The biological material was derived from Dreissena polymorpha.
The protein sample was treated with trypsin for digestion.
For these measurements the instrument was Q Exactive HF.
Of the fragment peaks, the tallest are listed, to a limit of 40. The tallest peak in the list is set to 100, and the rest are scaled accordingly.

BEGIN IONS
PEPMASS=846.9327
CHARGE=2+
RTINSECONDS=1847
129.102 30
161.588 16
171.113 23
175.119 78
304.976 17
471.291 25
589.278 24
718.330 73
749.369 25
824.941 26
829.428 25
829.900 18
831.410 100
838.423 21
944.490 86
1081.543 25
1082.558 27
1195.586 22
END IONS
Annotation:
- y1+ +R, 175.119
- y4+ +YNH, 589.278
- y5+ +E, 718.330
- y6+ +L, 831.410
- y7+ +L, 944.490
- y8+ +H, 1081.543
- y9+ +N, 1195.586
- b2+ +VA, 171.113
- b7+, 749.369
- precursor-NH3++, 838.423
ID: VAVNNNHLLEYNHR [0.99]
Modifications: none
Mass error: +1.0 ppm
Backbone bonds with an ion: 8 of 13
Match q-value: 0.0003
Source protein: Galectin (DPMN_130760, A0A9D4H5P5)
Species: Dreissena polymorpha
Observed mass: 1691.851 Da
Order taken from the database: V1-A2, V3-N5, Y11-H13